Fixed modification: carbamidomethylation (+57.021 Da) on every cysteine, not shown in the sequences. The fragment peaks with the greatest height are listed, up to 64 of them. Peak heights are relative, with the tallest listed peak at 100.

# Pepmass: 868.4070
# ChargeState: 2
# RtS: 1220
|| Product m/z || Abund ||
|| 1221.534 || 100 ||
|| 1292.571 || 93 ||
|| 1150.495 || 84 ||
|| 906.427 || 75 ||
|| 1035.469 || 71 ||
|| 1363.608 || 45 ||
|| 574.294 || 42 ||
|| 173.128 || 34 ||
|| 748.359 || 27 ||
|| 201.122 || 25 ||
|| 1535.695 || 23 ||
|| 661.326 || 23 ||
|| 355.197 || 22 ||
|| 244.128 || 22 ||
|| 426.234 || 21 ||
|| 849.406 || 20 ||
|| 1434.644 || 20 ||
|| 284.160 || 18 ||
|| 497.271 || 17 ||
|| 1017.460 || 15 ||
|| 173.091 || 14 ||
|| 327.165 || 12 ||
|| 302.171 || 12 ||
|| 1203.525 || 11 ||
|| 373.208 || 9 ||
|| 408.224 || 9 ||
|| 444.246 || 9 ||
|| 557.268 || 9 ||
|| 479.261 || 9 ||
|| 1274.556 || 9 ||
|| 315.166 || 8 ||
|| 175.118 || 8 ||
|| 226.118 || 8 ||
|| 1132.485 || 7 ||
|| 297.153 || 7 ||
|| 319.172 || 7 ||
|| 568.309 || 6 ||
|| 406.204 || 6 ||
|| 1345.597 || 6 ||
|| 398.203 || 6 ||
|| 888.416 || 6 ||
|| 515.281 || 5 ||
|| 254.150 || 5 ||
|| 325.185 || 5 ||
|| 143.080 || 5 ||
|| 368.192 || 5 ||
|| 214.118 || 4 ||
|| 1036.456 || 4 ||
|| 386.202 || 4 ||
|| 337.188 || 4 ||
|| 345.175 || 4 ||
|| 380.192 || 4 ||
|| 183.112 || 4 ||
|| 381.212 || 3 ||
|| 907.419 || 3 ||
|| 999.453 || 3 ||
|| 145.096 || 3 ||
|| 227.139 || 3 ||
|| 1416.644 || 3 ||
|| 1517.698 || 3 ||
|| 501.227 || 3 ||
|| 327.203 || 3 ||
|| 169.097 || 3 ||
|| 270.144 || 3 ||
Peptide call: TVTAAAADEGTSSPASGSR - 99%
PTMs: none | Molecular formula: C68H114N22O31 | Calculated mass: 1734.8020 Da | Precursor error: -1.5 ppm | Explained intensity: 90% | Bond coverage: 15 of 18 | Protein's organism: Toxoplasma gondii | Observed mass: 1734.799 Da | Order taken from the database: T1-V2, P14-A15, G17-S18
Fragment annotation: y1 +R (175.118), y3 +GS (319.172), y4 +S (406.204), y6 +PA (574.294), y7 +S (661.326), y8 +S (748.359), y9 +T (849.406), y10 +G (906.427), y11 +E (1035.469), y12 +D (1150.495), y13 +A (1221.534), y14 +A (1292.571), y15 +A (1363.608), y16 +A (1434.644), y17 +T (1535.695), b2 +TV (201.122), b3 +T (302.171), b4 +A (373.208), b5 +A (444.246), b6 +A (515.281), y6-NH3 (557.268), y10-H2O (888.416), y11-H2O (1017.460), y12-H2O (1132.485), y13-H2O (1203.525), y14-H2O (1274.556), y15-H2O (1345.597), y16-H2O (1416.644), b2-H2O (183.112), b3-H2O (284.160), b4-H2O (355.197), b5-H2O (426.234), b6-H2O (497.271), b7-H2O (568.309), a2 (173.128), int. AA (143.080), int. TA-CO (145.096), int. PA (169.097), int. TA (173.091), int. AAA (214.118), int. TAA-H2O (226.118), int. TAA (244.128), int. TAAA (315.166)

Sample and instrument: Sample origin: Toxoplasma gondii ME49. The sample: strain: ME49; extract: in-gel tryptic digest. Proteins were subjected to digestion with trypsin. The spectra were recorded on Orbitrap Eclipse.